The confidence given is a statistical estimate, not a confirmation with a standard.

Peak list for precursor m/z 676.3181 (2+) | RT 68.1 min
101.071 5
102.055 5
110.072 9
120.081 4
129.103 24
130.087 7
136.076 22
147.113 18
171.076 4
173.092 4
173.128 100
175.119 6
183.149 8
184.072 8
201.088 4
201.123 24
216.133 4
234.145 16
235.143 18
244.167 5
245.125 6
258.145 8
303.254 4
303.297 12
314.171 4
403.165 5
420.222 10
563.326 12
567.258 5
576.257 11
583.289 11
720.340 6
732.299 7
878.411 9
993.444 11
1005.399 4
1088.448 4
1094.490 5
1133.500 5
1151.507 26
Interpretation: SLGTDGTHYWSK
P(correct): 0.99
Also possible: -
Mods: none; Formula: C60H86N16O20; Theoretical neutral mass: 1350.6204 Da; Precursor mass error: +0.9 ppm; Protein match: Dihydropyrimidinase-related protein 1 (CRMP1, Q14194); Measured neutral mass: 1350.622 Da; Cleavage: one end was not made by the enzyme; Residues the ladder does not order: S1-L2, G6-T7
Interpreted peaks: 110.072 is imm H, 129.103 is y1-H2O, 130.087 is y1-NH3, 136.076 is imm Y, 147.113 is y1, 173.128 is a2, 201.123 is b2, 216.133 is y2-H2O, 234.145 is y2, 258.145 is b3, 420.222 is y3, 567.258 is y10-H2O++, 576.257 is y10++, 583.289 is y4, 720.340 is y5, 878.411 is y7, 993.444 is y8, 1094.490 is y9, 1133.500 is y10-H2O, 1151.507 is y10

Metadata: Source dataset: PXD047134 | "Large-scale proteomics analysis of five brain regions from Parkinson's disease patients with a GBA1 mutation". The sample was obtained from Homo sapiens. Recorded for this sample: material: brain tissue; clinical group: control. The digest was prepared with trypsin. These are HCD spectra acquired on Q Exactive HF.